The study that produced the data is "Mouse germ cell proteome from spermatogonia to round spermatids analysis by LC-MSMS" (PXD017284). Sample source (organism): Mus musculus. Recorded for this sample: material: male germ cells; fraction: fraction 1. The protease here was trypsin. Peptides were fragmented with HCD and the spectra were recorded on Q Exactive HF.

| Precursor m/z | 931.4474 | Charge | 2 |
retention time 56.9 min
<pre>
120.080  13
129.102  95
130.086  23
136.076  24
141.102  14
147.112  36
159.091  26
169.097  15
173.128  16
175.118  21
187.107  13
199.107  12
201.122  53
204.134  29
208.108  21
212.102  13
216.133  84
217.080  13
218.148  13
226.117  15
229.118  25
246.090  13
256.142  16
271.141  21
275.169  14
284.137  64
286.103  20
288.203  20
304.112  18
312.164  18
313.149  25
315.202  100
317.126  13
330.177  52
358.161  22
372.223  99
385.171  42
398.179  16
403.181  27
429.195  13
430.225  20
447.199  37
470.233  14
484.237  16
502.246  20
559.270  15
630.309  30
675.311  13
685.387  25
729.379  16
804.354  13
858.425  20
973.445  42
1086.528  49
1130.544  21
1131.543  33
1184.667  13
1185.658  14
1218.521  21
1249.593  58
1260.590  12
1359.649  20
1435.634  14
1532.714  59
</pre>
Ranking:
- SKNPWYIDEVAEDPAK (0.99)
Elemental formula: C84H124N20O28
Explained intensity: 63%
Backbone bonds with an ion: 13 of 15
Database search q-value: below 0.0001
Protein: Ubiquitin carboxyl-terminal hydrolase CYLD (Cyld, Q80TQ2)
Precursor neutral mass: 1860.880 Da
Fragment assignments: 129.102 is y1-H2O, 130.086 is y1-NH3, 136.076 is Imm-Y, 141.102 is PA-CO internal, 147.112 is y1, 159.091 is Imm-W, 169.097 is PA internal, 199.107 is b2-NH3, 201.122 is y2-NH3, 212.102 is NP internal, 216.133 is b2, 218.148 is y2, 229.118 is ID internal, 256.142 is PW-CO internal, 284.137 is PW internal, 312.164 is b3-H2O, 313.149 is b3-NH3, 315.202 is y3, 330.177 is b3, 358.161 is IDE internal, 398.179 is NPW internal, 429.195 is EVAE internal, 430.225 is y4, 447.199 is PWY internal, 559.270 is y5, 630.309 is y6, 675.311 is PWYID internal, 729.379 is y7, 804.354 is PWYIDE internal, 858.425 is y8, 973.445 is y9, 1086.528 is y10, 1249.593 is y11, 1532.714 is y13